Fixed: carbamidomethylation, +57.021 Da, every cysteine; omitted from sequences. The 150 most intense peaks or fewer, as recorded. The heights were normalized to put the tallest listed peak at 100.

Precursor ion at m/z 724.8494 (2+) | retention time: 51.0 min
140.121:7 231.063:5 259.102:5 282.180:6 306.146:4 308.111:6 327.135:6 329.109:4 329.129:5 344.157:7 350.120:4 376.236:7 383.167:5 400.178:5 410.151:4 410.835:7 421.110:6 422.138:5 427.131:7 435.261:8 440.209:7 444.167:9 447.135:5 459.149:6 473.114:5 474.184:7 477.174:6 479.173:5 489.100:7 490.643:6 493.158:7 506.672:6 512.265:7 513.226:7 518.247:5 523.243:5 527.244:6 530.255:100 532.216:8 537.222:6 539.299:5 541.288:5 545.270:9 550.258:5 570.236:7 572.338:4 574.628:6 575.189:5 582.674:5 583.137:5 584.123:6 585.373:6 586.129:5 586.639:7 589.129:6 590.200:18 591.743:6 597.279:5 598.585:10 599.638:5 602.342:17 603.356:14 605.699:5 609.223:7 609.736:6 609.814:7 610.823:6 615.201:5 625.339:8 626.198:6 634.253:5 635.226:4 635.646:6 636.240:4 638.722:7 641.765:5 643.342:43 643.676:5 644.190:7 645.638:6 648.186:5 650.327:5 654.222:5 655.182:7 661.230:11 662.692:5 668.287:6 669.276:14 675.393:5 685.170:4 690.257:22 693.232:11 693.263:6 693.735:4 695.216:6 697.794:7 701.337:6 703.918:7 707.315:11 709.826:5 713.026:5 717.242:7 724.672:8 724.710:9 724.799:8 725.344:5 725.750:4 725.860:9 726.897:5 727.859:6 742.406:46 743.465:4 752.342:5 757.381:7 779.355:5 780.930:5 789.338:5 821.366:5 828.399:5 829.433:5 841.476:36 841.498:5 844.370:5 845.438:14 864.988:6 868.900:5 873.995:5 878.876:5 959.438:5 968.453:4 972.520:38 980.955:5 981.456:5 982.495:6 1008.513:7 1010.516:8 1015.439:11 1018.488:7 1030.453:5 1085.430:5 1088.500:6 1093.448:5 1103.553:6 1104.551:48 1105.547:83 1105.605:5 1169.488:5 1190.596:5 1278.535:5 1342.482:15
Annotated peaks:
ion	m/z
y5	530.255
y6	643.342
y7	742.406
y8	841.476
y9	972.520
y10	1103.553
y11	1190.596
b3	259.102
b5	477.174
y5-NH3	513.226
b4-NH3	329.109
b6-H2O	590.200
b7-NH3	690.257
internal SMM	350.120
Suggested sequence: GNSSMMVVLPNDGK
Probability: 99%
Elemental formula: C59H101N17O21S2
Calculated mass: 1447.6799 Da
Matched intensity: 26%
Cleavages seen: 7 of 13
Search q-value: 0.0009
Order not shown by the fragments: G1-S3, P10-K14

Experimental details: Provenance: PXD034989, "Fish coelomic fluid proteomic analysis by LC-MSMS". The digestion used trypsin. The experiment used timsTOF Pro as its mass spectrometer.